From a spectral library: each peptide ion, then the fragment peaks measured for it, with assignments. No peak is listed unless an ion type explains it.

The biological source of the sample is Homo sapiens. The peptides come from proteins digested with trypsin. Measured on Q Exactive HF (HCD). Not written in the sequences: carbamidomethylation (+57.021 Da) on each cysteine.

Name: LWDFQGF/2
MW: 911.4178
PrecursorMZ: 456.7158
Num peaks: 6
120.081 100 immonium F
159.092 8 immonium W
166.086 49 y1
223.108 9 y2
300.171 6 b2
415.197 18 b3
Conf.: 95%

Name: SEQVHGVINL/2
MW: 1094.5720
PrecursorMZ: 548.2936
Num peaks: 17
101.072 10 immonium Q
110.072 62 immonium H
132.102 39 y1
189.087 37 a2
217.082 16 b2
228.134 20 y2-H2O
229.119 37 y2-NH3
246.145 33 y2
294.155 10 int. VHG
345.140 18 b3
474.237 100 b9-NH3²⁺
553.277 14 a5
581.270 10 b5
638.290 43 b6
709.361 10 a7
737.359 71 b7
850.442 13 b8
Conf.: 99%

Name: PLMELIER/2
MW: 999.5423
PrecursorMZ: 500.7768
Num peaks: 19
102.055 4 immonium E
104.053 3 immonium M
112.087 3 immonium R-NH3
158.092 8 y1-NH3
175.119 100 y1
183.149 79 a2
211.144 37 b2
243.134 3 int. EL
261.091 7 int. ME
287.135 2 y2-NH3
304.162 2 y2
374.174 9 int. LME
400.219 2 y3-NH3
417.246 4 y3
487.258 2 int. LMEL
530.331 15 y4
659.372 20 y5
790.413 61 y6
903.498 36 y7
Conf.: 99%